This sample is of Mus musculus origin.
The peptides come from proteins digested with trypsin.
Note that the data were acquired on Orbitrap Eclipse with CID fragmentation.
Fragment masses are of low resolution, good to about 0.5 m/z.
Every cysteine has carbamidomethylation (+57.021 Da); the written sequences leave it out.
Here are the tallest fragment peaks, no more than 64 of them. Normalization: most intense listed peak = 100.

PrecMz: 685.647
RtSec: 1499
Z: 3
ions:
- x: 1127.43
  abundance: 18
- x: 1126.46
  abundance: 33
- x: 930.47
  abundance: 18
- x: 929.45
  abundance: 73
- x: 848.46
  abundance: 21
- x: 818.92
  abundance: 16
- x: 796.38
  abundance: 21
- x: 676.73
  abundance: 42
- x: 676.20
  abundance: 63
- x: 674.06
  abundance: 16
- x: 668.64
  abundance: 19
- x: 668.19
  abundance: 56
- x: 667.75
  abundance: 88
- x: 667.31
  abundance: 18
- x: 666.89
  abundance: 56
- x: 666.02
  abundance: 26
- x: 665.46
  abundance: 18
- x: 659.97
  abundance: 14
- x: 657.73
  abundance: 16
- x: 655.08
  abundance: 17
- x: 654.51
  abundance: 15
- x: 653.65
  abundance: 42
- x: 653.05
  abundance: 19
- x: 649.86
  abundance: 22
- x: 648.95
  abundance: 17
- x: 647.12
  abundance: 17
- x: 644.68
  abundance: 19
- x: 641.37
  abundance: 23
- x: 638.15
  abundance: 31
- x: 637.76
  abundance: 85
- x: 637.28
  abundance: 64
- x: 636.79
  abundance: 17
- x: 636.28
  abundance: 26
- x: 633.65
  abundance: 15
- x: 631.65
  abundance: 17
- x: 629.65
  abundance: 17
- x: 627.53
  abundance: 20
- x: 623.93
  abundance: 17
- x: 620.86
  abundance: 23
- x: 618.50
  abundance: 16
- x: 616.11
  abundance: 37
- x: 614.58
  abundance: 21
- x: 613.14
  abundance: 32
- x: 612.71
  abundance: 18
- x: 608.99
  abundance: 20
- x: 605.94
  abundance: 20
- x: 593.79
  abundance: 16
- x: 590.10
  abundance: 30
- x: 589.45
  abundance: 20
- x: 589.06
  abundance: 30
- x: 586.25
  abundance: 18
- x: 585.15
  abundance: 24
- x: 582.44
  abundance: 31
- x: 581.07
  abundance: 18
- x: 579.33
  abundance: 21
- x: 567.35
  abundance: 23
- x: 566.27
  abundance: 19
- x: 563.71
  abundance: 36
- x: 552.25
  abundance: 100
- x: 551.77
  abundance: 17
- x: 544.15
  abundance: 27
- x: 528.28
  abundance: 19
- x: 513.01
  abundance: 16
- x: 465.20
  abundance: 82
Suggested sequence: TGPEAETPGASGAPGEAEAAER, toss-up
Peak identities:
y9²⁺	465.20
b12²⁺	528.28
b13²⁺	563.71
b6	585.15
y14²⁺	637.28
y9	929.45
y9 M+1	930.47
b13	1126.46
b13 M+1	1127.43